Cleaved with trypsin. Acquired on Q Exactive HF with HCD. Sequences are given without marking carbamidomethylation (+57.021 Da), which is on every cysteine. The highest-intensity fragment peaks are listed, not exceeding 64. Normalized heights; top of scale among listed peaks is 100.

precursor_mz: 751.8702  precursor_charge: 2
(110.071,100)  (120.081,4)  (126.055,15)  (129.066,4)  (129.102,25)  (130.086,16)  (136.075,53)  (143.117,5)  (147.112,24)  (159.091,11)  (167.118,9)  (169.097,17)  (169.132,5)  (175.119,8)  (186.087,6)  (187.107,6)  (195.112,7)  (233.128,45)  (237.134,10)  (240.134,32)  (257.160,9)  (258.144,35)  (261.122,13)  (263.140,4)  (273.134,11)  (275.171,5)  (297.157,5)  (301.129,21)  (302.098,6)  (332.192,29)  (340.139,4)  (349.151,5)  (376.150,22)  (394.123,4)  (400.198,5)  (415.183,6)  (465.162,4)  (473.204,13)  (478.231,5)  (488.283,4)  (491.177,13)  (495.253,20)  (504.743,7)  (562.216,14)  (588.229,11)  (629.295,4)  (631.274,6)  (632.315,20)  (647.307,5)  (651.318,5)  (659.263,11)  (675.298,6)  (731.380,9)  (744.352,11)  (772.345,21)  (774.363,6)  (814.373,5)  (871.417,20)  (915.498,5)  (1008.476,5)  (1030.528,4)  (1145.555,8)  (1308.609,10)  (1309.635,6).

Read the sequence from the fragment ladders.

A precursor at m/z 751.8702 with charge 2+ means a neutral mass of 1501.726 Da.

y ladder as read from the C-terminus, with water plus a proton (19.018) as the base:
y1 147.112: +128.094 = K
y2 275.171: +128.059 = Q
y3 332.192: +57.021 = G
y4 495.253: +163.061 = Y
y5 632.315: +137.062 = H
y6 731.380: +99.065 = V
y8 915.498: +184.118 = a gap (could be A + L/I, in either order)
y9 1030.528: +115.030 = D
y10 1145.555: +115.027 = D
y11 1308.609: +163.054 = Y
Step from the last y ion to MH+: 194.12 = maybe P + P

b fragments, read from the N-terminus, starting with one proton (1.007):
b2 195.112: +194.105 = maybe P + P
b4 473.204: +278.092 = a gap (could be D + Y, or F + M, or M + M(+15.99), in either order)
b5 588.229: +115.025 = D
b6 659.263: +71.034 = A
b7 772.345: +113.082 = L/I
b8 871.417: +99.072 = V
b9 1008.476: +137.059 = H

These steps get as far as <194.105>YDDALVHYGQK, leaving the gaps open. L stands for leucine or isoleucine, which have the same mass.

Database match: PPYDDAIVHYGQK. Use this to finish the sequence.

The gap of 194.105 is PP, calculated 194.106.
Peptide mass: 1501.720 Da (calculated).

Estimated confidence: 99%
Explained peaks: 147.112 y1 | 275.171 y2 | 332.192 y3 | 495.253 y4 | 632.315 y5 | 731.380 y6 | 915.498 y8 | 1030.528 y9 | 1145.555 y10 | 1308.609 y11 | 195.112 b2 | 473.204 b4 | 588.229 b5 | 659.263 b6 | 772.345 b7 | 871.417 b8 | 1008.476 b9 | 504.743 b9(2+) | 129.102 y1-H2O | 130.086 y1-NH3 | 257.160 y2-H2O | 258.144 y2-NH3 | 478.231 y4-NH3 | 167.118 a2 | 631.274 a6 | 744.352 a7 | 186.087 int. GQ | 233.128 int. PY-CO | 237.134 int. VH | 261.122 int. PY | 273.134 int. HY-CO | 301.129 int. HY | 302.098 int. DDA | 349.151 int. YGQ | 376.150 int. PYD | 394.123 int. YDD | 400.198 int. VHY | 415.183 int. DDAI | 465.162 int. YDDA | 491.177 int. PYDD | 562.216 int. PYDDA | 675.298 int. PYDDAI | 110.071 imm. H | 136.075 imm. Y